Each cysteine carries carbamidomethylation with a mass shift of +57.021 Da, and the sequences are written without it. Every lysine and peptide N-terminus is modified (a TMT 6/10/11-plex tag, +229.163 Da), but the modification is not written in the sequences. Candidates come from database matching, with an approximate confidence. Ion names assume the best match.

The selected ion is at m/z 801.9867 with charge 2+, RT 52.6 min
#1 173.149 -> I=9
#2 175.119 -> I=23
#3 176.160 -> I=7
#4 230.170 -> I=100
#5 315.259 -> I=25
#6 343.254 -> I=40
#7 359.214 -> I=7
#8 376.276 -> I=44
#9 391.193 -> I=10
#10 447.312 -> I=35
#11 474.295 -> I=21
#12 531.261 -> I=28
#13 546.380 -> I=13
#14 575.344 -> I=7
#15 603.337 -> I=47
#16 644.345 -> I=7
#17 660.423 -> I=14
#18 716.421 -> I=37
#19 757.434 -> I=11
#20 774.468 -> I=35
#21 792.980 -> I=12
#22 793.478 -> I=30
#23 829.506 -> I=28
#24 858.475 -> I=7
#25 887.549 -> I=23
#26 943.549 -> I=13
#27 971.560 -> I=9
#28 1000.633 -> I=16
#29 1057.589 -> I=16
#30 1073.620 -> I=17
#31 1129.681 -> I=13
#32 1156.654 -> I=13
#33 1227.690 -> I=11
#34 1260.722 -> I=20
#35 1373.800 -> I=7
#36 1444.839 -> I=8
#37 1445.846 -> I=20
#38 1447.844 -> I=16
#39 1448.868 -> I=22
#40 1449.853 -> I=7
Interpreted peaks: 376.276 y1 | 447.312 y2 | 546.380 y3 | 660.423 y4 | 774.468 y5 | 887.549 y6 | 1000.633 y7 | 1129.681 y8 | 1260.722 y9 | 343.254 b1 | 474.295 b2 | 603.337 b3 | 716.421 b4 | 829.506 b5 | 943.549 b6 | 1057.589 b7 | 1156.654 b8 | 1227.690 b9 | 757.434 y5-NH3 | 315.259 a1 | 575.344 a3 | 792.980 precursor-H2O++ | 793.478 precursor-NH3++ | 230.170 tag ion
Ranked matches:
* IMELINNVAK [high, 99%]
Calculated monoisotopic mass: 1601.9580 Da | Error: +0.5 ppm | Cleavages seen: 9 of 9 | Protein: ATP synthase subunit beta (ATPase, A0AAF0Z413) | Protein positions: 213-222 | Neutral mass: 1601.959 Da | Order not fixed by the main ion series: none

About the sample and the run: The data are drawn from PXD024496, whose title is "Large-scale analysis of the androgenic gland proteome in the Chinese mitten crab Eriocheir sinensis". This one is from Eriocheir sinensis. Conditions of this sample: material: androgenic gland. Digestion was done with trypsin. Note that the data were acquired on Q Exactive HF with HCD fragmentation.